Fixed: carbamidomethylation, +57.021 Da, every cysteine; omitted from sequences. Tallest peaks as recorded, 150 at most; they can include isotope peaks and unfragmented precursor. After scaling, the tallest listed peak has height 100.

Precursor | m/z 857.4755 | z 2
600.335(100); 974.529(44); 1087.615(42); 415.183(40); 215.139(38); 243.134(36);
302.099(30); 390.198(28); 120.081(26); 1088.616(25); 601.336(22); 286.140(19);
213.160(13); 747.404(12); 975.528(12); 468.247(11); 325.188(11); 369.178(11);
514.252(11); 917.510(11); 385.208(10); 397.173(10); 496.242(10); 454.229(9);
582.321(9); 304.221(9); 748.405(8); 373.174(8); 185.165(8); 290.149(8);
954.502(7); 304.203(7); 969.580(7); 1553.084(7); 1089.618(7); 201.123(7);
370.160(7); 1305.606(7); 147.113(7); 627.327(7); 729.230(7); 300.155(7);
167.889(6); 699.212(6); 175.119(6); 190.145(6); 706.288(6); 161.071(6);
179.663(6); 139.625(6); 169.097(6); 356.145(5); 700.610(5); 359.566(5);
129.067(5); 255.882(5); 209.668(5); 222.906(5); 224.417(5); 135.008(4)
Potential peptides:
#1 IEGDLVLGGLFPINEK [probable]
PTMs: none
Formula: C79H128N18O24
Matched intensity: 73%
Backbone bonds with an ion: 10 of 15
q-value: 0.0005
Stretches of unproven order: I1-E2, L5-V6, G9-L10, P12-I13, N14-E15
Labelled peaks: 120.081 imm F, 147.113 y1, 185.165 int(LV-CO), 213.160 int(LV), 215.139 a2, 243.134 b2, 286.140 int(GDL), 300.155 b3, 302.099 int(EGD), 325.188 int(PIN), 373.174 y3-NH3, 385.208 int(GDLV), 390.198 y3, 397.173 b4-H2O, 415.183 b4, 454.229 int(PINE), 582.321 y5-H2O, 600.335 y5, 601.336 y5 13C, 747.404 y6, 748.405 y6 13C, 917.510 y8, 974.529 y9, 975.528 y9 13C, 1087.615 y10, 1088.616 y10 13C, 1089.618 y10 13C2

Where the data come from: Organism: Homo sapiens. Sample conditions: material: brain microvessels; extract: tryptic peptides (FASP). Protease: trypsin. Instrument used: Q Exactive HF. Fragmentation used: HCD.